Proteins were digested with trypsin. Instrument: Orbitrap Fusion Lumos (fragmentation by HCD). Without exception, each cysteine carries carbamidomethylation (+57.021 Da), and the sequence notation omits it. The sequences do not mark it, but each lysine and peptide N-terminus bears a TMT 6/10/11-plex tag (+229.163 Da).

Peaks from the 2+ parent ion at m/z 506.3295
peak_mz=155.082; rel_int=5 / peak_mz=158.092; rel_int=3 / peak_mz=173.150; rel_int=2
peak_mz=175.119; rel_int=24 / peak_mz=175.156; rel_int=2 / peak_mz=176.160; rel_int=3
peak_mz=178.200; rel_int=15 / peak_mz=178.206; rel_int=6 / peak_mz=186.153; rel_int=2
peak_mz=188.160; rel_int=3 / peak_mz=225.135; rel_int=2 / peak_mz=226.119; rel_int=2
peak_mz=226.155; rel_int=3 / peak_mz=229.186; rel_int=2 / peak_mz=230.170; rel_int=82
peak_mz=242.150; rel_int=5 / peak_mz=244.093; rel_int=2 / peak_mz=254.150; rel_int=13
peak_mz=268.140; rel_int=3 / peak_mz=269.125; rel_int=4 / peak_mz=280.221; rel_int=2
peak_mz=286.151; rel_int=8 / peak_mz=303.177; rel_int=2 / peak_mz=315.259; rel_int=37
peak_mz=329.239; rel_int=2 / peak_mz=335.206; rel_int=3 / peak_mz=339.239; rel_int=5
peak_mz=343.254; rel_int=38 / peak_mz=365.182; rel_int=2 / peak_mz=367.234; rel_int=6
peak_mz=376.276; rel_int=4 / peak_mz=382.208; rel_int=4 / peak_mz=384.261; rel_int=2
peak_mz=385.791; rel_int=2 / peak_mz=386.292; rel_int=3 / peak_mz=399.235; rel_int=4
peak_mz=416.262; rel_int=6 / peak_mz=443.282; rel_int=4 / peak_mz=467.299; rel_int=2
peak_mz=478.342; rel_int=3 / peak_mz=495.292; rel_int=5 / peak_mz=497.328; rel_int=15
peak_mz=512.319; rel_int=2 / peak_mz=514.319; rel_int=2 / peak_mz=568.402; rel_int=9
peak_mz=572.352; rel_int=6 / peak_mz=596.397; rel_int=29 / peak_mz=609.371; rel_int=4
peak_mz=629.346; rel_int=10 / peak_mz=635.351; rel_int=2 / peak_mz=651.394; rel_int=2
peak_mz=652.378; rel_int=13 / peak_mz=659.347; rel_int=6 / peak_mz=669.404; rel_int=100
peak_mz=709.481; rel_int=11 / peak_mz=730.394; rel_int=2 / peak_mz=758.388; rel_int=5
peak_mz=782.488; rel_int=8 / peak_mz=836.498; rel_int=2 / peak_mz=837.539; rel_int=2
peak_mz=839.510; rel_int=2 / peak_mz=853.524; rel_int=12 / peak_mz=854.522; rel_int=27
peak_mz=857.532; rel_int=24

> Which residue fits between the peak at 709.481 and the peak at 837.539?
Delta = 128.058; match: glutamine (Q) (residue mass 128.059).

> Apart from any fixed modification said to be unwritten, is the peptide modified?
No.

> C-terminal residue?
Arginine, i.e. R.

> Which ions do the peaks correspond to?
y(1): 175.12
y(2): 303.18
y(3): 416.26
y(5): 572.35
y(6): 669.40
y(6)^2: 335.21
b(1): 343.25
b(3): 497.33
b(4): 596.40
b(5): 709.48
b(6): 837.54
y(1)-NH3: 158.09
y(2)-NH3: 286.15
y(3)-NH3: 399.24
y(6)-NH3: 652.38
a(1): 315.26
a(4): 568.40
int(PG): 155.08
int(LQ): 242.15
int(PGV): 254.15
int(PGVL): 367.23
int(PGVLQ): 495.29
cleaved tag: 230.17

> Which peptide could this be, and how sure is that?
1. IPGVLQR | confident, 98%